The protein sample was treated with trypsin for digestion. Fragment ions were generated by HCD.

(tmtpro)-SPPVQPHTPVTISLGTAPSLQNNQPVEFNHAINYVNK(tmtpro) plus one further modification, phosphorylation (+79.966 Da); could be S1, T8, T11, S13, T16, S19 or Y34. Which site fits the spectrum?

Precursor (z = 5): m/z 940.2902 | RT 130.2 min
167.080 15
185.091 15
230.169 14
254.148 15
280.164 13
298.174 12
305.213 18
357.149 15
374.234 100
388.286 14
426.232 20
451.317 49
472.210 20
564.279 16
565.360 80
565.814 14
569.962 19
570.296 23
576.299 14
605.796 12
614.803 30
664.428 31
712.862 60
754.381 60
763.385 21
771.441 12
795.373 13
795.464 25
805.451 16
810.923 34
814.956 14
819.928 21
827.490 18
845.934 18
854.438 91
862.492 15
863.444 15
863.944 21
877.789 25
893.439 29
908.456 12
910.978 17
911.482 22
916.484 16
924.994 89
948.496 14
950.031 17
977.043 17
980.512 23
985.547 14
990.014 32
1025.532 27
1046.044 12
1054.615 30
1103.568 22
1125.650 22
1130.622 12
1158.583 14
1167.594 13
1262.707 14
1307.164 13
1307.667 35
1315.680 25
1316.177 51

Position of the modification: S1. Written out: (tmtpro)-S(ph)PPVQPHTPVTISLGTAPSLQNNQPVEFNHAINYVNK(tmtpro). The site that agrees with b_1 at 472.210, b_7++ at 564.279 and b_5 at 893.439 is S1 and not T8. What is seen for b_8++ at 614.803, b_10++ at 712.862 and b_5 at 893.439 fits S1 and does not fit T11. A modification at S1 accounts for b_8++ at 614.803, b_10++ at 712.862 and b_5 at 893.439, whereas one at S13 does not.

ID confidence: very strong, 99%
Peaks accounted for:
* 854.438 = b_13-H2O++
* 924.994 = y_13++
* 565.360 = y_2
* 754.381 = b_11-H2O++
* 712.862 = b_10++
* 1316.177 = y_20++ isotope
* 451.317 = y_1
* 1307.667 = y_20-NH3++ isotope
* 810.923 = b_12-H2O++
* 990.014 = b_16-H2O++
* 664.428 = y_3
* 1054.615 = y_6
* 614.803 = b_8++
* 893.439 = b_5
* 1025.532 = b_17-H2O++
* 1315.680 = y_20++
* 795.464 = b_5-H3PO4
* 980.512 = y_14-NH3++
* 1125.650 = y_7
* 911.482 = b_14-H2O++ isotope
* 763.385 = b_11++
* 819.928 = b_12++
* 863.944 = b_13++ isotope
* 472.210 = b_1
* 426.232 = internal PSLQ
* 827.490 = y_4
* 305.213 = cleaved tag
* 950.031 = b_16-H3PO4++
* 910.978 = b_14-H2O++
* 916.484 = y_13-NH3++
* 564.279 = b_7++
* 357.149 = internal QNN
* 167.080 = internal PS-H2O
* 863.444 = b_13++
* 185.091 = internal PS
* 948.496 = b_15++
* 1262.707 = y_8
* 985.547 = b_17-H3PO4++
* 565.814 = b_8-H3PO4++
* 1158.583 = y_17-NH3++
* 1307.164 = y_20-NH3++
* 280.164 = internal TPV-H2O
* 1130.622 = b_8-H3PO4
* 1046.044 = y_15++
* 298.174 = internal TPV
* 605.796 = b_8-H2O++